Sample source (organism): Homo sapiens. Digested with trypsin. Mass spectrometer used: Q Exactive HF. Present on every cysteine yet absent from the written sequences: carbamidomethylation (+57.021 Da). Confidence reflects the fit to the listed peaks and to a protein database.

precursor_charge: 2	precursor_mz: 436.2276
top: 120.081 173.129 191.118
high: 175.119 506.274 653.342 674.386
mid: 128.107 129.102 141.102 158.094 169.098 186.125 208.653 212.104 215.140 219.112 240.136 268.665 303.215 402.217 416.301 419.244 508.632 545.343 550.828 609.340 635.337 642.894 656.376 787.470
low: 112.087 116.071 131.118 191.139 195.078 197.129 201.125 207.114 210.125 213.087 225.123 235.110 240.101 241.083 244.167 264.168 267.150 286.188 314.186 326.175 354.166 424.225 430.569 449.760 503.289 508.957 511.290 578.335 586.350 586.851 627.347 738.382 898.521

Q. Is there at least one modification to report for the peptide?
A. No modifications to list.

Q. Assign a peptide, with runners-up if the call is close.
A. AFFSPFR
P(correct): 95%

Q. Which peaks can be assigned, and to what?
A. Imm-F 120.081; a2 191.118; y5 653.342; y1 175.119; y4 506.274; y3 419.244; b2 219.112; y3-NH3 402.217; y5-H2O 635.337; y1-NH3 158.094; int FS-CO 207.114; Imm-R-NH3 112.087; int FS 235.110

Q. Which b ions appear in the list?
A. b2.

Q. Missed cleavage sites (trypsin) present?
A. No.

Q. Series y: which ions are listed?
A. y1, y3, y4 and y5.

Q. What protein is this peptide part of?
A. Peroxidasin homolog (PXDN, Q92626), residues 1101 to 1107.